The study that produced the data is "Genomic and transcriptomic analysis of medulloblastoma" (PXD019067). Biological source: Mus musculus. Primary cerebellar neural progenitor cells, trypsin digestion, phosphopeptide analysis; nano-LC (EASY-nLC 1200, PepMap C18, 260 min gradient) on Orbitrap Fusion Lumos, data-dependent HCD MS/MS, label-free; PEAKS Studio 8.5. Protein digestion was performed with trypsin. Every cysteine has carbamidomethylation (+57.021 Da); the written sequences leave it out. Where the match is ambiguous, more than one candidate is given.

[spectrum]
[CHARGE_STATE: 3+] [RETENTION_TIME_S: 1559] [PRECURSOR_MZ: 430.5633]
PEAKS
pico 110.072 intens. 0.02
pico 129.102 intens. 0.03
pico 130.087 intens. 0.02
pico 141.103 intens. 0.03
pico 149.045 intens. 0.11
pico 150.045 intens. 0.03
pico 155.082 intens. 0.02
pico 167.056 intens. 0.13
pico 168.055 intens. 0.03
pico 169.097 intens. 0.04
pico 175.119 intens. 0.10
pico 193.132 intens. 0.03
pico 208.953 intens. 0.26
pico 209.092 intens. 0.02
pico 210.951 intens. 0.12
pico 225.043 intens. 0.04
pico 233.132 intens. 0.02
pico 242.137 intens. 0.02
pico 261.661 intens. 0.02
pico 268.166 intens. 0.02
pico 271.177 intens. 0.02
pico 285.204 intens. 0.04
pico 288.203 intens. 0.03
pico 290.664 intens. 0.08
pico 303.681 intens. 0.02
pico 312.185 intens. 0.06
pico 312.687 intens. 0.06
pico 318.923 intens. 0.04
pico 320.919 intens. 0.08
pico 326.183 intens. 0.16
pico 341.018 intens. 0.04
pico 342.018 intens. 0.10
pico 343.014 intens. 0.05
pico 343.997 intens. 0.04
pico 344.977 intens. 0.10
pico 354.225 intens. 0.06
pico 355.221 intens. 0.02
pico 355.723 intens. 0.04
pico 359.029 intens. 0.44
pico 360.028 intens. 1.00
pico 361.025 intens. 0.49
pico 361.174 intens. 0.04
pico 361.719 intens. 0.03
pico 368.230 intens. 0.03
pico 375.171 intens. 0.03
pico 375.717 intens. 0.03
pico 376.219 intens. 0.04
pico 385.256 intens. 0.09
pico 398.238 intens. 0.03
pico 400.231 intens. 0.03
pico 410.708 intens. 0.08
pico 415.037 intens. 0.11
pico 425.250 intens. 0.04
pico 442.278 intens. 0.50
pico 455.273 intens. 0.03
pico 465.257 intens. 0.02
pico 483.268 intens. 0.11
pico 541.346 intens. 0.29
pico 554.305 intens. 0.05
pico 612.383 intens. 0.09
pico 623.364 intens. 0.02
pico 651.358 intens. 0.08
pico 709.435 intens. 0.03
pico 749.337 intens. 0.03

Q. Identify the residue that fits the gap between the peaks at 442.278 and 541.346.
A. For a gap of 99.068, the match is valine (V), with residue mass 99.068.

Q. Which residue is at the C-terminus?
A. Arginine, written R.

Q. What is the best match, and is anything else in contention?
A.
1) RKS(+79.97)EPAVGPLR | 0.99

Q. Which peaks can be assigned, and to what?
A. 175.119 y1; 193.132 y3^2; 242.137 b4-H3PO4^2; 268.166 internal PAV; 271.177 y5^2; 285.204 b2; 288.203 y2; 290.664 b5-H3PO4^2; 326.183 b6-H3PO4^2; 354.225 b3-H3PO4; 355.221 y7^2; 368.230 y3-NH3; 375.171 b6^2; 375.717 b7-H3PO4^2; 385.256 y3; 425.250 y4-NH3; 442.278 y4; 483.268 b4-H3PO4; 541.346 y5; 612.383 y6; 651.358 b6-H3PO4; 709.435 y7; 749.337 b6

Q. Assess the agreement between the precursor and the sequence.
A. Referenced to the computed m/z of 430.5624, the error is +2.2 ppm.